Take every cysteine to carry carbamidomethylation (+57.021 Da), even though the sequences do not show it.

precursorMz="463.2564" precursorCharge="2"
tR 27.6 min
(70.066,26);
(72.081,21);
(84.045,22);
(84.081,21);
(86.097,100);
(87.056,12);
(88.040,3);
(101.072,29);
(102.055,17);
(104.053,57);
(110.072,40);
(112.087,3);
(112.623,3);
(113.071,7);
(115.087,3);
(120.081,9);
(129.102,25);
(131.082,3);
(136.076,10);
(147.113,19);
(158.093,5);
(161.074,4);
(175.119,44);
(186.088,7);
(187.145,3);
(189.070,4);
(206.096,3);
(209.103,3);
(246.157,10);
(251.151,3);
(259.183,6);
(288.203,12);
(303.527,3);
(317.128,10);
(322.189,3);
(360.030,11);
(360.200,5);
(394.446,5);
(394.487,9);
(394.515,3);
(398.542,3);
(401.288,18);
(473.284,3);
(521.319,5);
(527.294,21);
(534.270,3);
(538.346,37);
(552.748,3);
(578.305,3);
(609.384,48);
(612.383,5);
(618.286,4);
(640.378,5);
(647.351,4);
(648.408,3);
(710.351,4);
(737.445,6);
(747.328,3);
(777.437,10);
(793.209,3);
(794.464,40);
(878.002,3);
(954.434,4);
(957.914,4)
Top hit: MGQAHLLR
ID confidence: 99%
Formula: C39H68N14O10S; Error: +2.0 ppm; Explained intensity: 62%; Bonds covered: 7 of 7; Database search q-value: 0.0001
Fragment assignments:
86.097,Imm-L/I
104.053,Imm-M
609.384,y5
175.119,y1
110.072,Imm-H
794.464,y7
538.346,y4
101.072,Imm-Q
84.045,Imm-Q-NH3
401.288,y3
288.203,y2
777.437,y7-NH3
317.128,b3
186.088,internal GQ
737.445,y6
521.319,y4-NH3
158.093,y1-NH3
189.070,b2
161.074,a2
112.087,Imm-R-NH3
322.189,internal AHL
209.103,internal AH
251.151,internal HL

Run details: Biological source: Schistosoma mansoni. Experimental condition: material: esophageal fragment; time: adult, 45 days after mouse infection. Digested with trypsin.